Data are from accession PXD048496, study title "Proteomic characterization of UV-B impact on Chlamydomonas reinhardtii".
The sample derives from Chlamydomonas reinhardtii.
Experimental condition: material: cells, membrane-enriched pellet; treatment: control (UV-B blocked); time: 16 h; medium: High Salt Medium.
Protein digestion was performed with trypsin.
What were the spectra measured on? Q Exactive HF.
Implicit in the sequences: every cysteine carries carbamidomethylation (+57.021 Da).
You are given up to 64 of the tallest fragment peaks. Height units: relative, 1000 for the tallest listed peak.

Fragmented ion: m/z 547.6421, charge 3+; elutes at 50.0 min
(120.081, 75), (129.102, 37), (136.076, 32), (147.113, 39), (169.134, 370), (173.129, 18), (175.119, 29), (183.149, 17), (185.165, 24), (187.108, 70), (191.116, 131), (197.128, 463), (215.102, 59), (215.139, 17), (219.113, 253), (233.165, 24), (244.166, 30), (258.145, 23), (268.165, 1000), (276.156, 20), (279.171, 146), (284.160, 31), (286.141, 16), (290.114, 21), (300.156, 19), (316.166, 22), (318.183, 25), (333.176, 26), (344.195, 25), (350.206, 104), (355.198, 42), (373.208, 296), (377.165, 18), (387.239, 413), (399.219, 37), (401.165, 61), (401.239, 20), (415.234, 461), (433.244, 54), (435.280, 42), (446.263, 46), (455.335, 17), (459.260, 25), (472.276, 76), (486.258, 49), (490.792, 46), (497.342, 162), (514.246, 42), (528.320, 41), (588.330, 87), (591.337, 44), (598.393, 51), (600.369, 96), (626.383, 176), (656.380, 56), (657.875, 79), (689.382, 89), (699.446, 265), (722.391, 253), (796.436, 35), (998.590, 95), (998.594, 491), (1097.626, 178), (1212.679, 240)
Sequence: ESIVDVEGIVKVPEK - 99%
Molecular formula: C73H125N17O25
Calculated monoisotopic mass: 1639.9033 Da
Matched intensity: 20%
Backbone bonds with an ion: 10 of 14
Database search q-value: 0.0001
From protein: aspartate--tRNA ligase (CHLRE_06g279150v5, A8J1X8)
Residues: 152-166
Protein's organism: Chlamydomonas reinhardtii
Measured neutral mass: 1639.904 Da
Order not fixed by the main ion series: E1-I3, D5-V6, G8-I9
What each peak is: y1-H2O (129.102), y1 (147.113), y3++ (187.108), y2-H2O (258.145), y2 (276.156), y3-H2O (355.198), y3 (373.208), y8++ (435.280), y4 (472.276), y9-H2O++ (490.792), y5 (600.369), y12++ (656.380), y6 (699.446), y9 (998.590), y11 (1212.679)